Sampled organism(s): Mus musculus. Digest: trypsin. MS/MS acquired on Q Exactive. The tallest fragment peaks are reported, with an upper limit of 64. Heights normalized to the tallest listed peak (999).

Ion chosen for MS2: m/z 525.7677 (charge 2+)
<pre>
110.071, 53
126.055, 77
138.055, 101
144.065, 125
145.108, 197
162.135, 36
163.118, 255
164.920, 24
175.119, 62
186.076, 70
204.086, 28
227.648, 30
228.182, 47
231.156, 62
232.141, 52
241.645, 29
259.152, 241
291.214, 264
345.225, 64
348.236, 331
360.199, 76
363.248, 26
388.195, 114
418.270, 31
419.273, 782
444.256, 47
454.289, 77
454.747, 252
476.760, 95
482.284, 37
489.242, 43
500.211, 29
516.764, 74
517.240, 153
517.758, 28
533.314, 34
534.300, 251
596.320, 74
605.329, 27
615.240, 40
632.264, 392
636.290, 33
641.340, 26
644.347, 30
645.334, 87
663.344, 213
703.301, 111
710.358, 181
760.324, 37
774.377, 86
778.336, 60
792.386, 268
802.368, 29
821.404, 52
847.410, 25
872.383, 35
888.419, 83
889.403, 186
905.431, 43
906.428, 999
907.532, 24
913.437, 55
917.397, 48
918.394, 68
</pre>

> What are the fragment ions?
ion	m/z
y3	419.273
b4	632.264
y2	348.236
y6	792.386
y1	291.214
y4	534.300
b1	259.152
y5	663.344
intact tag	145.108
b3	517.240
b2	388.195
b5	703.301
y5-H2O	645.334
y6-H2O	774.377
a2	360.199
precursor-H2O++	516.764
a1	231.156
a3	489.242
b4-NH3	615.240
b6	760.324
b3-NH3	500.211

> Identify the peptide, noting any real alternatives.
[iTRAQ4plex]-NEEDAGK[iTRAQ4plex], 99%

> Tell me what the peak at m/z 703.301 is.
The ion observed at m/z 703.301 is b5. It represents the first 5 residues (NEEDA), charge 1+.

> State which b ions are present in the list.
b1, b2, b3, b4, b5 and b6.

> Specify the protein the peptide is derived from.
Heterogeneous nuclear ribonucleoprotein A/B (Hnrnpab, Q99020), residues 70 to 76.